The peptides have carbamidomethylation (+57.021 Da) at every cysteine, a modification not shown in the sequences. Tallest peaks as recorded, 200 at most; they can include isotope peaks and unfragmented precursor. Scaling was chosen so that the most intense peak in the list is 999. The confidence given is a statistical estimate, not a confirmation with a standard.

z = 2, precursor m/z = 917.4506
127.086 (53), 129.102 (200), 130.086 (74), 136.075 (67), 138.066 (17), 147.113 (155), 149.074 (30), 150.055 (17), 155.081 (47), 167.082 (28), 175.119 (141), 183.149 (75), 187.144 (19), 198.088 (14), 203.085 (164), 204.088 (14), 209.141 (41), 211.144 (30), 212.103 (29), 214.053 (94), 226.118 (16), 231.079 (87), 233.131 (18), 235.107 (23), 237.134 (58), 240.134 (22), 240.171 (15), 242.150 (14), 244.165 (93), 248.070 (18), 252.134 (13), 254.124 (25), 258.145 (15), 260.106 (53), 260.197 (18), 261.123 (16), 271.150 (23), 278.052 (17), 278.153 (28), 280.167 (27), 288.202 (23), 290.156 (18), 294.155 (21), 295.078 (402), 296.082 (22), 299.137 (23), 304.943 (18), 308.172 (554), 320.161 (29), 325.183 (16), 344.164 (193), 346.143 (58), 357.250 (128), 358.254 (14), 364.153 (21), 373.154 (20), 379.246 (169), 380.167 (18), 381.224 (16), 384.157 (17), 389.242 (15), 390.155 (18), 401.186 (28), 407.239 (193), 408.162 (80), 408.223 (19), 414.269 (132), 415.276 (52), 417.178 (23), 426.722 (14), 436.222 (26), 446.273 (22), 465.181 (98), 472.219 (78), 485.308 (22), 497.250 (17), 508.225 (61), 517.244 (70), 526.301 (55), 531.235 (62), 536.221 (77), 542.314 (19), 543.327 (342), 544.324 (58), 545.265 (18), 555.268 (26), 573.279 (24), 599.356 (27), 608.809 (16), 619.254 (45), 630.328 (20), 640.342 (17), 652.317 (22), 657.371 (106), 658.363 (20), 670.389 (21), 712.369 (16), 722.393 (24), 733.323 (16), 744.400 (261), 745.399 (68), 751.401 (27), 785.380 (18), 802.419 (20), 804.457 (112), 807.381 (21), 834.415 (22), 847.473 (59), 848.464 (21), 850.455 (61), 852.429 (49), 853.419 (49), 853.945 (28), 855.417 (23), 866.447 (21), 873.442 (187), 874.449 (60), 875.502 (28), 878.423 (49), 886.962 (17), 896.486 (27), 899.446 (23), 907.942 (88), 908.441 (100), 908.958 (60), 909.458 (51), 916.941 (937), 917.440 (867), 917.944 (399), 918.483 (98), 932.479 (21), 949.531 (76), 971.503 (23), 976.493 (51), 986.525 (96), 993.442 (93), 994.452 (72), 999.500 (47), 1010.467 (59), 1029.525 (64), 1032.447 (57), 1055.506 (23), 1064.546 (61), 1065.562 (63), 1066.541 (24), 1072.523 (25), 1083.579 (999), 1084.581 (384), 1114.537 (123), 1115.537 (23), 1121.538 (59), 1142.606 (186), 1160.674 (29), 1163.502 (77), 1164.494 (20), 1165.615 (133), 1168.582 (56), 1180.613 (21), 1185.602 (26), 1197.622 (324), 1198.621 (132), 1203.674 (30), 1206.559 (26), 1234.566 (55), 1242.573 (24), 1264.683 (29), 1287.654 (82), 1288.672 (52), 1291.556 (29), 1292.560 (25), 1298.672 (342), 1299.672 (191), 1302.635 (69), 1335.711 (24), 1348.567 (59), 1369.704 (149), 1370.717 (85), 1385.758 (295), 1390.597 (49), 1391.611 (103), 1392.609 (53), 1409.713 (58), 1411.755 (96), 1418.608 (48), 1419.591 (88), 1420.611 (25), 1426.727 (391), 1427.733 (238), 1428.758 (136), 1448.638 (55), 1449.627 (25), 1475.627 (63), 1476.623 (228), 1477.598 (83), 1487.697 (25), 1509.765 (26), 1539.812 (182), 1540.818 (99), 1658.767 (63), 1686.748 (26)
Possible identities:
* M(+15.99)M(+15.99)LGATNPLESNPGTIR 90%
Molecular formula: C75H128N22O27S2
Calculated monoisotopic mass: 1832.8761 Da
Precursor mass error: +5.8 ppm
Matched intensity: 45%
Backbone bonds with an ion: 14 of 16
From protein: Nucleoside diphosphate kinase (DPMN_116739, A0A9D4KPC5)
Observed mass: 1832.887 Da
Residues the ladder does not order: G14-T15
Marked peaks:
175.119 y1
231.079 b2-CH4SO
242.150 internal-LGA
288.202 y2
295.078 b2
296.082 b2 iso1
299.137 internal-SNP
344.164 b3-CH4SO
380.167 a3
390.155 b3-H2O
401.186 b4-CH4SO
408.162 b3
446.273 y4
465.181 b4
472.219 b5-CH4SO
508.225 a5
526.301 y5-NH3
536.221 b5
543.327 y5
619.254 b6-H2O
640.342 y6-NH3
657.371 y6
744.400 y7
745.399 y7 iso1
873.442 y8
874.449 y8 iso1
917.440 p 2+
917.944 p 2+ iso1
986.525 y9
1065.562 y10-H2O
1083.579 y10
1084.581 y10 iso1
1197.622 y11
1198.621 y11 iso1
1291.556 b12
1292.560 b12 iso1
1298.672 y12
1299.672 y12 iso1
1369.704 y13
1370.717 y13 iso1
1409.713 y14-NH3
1426.727 y14
1427.733 y14 iso1
1539.812 y15
1540.818 y15 iso1

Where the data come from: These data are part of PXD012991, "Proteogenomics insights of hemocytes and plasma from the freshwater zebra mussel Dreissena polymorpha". The biological source of the sample is Dreissena polymorpha. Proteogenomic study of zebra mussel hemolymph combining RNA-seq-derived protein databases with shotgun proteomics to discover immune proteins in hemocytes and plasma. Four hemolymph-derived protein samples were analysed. Proteolytic enzyme: trypsin. The instrument used was Q Exactive.